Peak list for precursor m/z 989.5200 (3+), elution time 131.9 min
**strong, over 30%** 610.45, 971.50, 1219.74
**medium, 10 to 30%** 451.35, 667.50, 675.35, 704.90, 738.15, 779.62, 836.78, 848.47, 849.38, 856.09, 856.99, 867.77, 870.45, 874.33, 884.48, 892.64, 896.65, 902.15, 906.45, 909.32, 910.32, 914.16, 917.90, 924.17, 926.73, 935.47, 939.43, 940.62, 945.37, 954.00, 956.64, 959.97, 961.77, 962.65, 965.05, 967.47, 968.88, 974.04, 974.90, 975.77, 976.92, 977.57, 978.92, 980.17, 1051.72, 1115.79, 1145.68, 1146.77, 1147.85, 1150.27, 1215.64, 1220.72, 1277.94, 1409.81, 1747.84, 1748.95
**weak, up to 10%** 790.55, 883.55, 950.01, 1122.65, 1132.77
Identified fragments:
451.35	y1
667.50	y3
896.65	y5
1122.65	y7
1219.74	y8
610.45	y8²⁺
1215.64	b9
1747.84	b14
971.50	b16²⁺
914.16	b15-H2O²⁺
962.65	b16-H2O²⁺
738.15	b11²⁺ or y11-H2O²⁺
874.33	b6 or b14²⁺
1220.72	y8 13C
1748.95	b14 13C
Putative peptide: [TMTpro]-LQVGN[Deamidated]GDLIQMEGSPPETQESK[TMTpro]
P(correct): 0.60
Not ruled out: [TMTpro]-LQ[Deamidated]VGNGDLIQMEGSPPETQESK[TMTpro] (0.05); another sequence or form (0.35)
These differ only in where the modification sits.

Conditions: The sample derives from Homo sapiens. Sample conditions: strain: HEK293A; material: cells; extract: streptavidin pulldown of biotinylated proteins; multiplexed conditions: Galphaq(Q209L)-TurboID, Galphaq(wild type)-TurboID, TurboID-CaaX control. The digesting enzyme was trypsin. Recorded with CID fragmentation (instrument: Orbitrap Fusion). Expect fragment mass errors of up to 0.5 m/z.